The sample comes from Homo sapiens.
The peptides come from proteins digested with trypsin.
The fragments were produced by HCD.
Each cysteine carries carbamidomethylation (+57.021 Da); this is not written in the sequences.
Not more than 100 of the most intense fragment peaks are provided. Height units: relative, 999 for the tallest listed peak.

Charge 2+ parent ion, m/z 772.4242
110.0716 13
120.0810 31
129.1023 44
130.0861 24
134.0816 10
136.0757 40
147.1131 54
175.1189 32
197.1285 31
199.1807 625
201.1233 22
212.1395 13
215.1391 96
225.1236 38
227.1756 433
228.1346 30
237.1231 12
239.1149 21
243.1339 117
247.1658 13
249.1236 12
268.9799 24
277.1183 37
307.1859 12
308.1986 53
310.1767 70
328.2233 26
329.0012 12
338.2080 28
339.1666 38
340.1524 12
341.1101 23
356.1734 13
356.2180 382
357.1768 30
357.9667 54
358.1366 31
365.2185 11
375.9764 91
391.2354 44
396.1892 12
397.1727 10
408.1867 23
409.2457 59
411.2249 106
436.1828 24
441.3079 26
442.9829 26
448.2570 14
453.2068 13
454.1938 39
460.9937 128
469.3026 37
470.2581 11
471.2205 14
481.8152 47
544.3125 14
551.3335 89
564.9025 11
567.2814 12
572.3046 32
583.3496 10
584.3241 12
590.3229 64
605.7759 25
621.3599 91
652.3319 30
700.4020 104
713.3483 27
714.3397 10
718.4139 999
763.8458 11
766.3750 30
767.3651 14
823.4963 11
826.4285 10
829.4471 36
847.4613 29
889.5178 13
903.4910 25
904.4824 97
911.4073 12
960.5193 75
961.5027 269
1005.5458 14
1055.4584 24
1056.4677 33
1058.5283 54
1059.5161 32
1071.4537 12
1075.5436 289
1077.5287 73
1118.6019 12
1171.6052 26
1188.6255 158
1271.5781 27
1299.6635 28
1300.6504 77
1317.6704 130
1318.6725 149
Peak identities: 129.1023 y1-H2O, 130.0861 y1-NH3, 136.0757 Y immonium, 147.1131 y1, 197.1285 int. LT-H2O, 199.1807 a2, 215.1391 int. LT, 225.1236 int. IE-H2O, 227.1756 b2, 228.1346 int. LN, 243.1339 int. IE, 308.1986 int. PPL, 310.1767 y2, 328.2233 a3, 338.2080 b3-H2O, 339.1666 int. ELN-H2O, 356.2180 b3, 357.1768 int. ELN, 358.1366 int. NGGQ[Deamidated], 409.2457 int. PPLT, 411.2249 y3, 441.3079 a4, 469.3026 b4, 470.2581 int. IELN, 572.3046 int. PPLTY, 583.3496 b5, 621.3599 y5, 700.4020 y6-H2O, 718.4139 y6, 826.4285 b8, 829.4471 y7-H2O, 847.4613 y7, 904.4824 y8, 961.5027 y9, 1075.5436 y10, 1171.6052 y11-NH3, 1188.6255 y11, 1299.6635 y12-H2O, 1300.6504 y12-NH3, 1317.6704 y12, 1318.6725 y12 13C
Putative peptide: IIELNGGQ[Deamidated]PPLTYK (prob. 98%)
PTMs: deamidation on Q8
Calculated monoisotopic mass: 1542.8294 Da
Mass error: +2.9 ppm
Bonds covered: 11 of 13
From protein: Cryptochrome-1 (CRY1, Q16526)
Protein positions: 138-151
Taxon: Homo sapiens
Neutral mass: 1542.834 Da
Residues the ladder does not order: P10-L11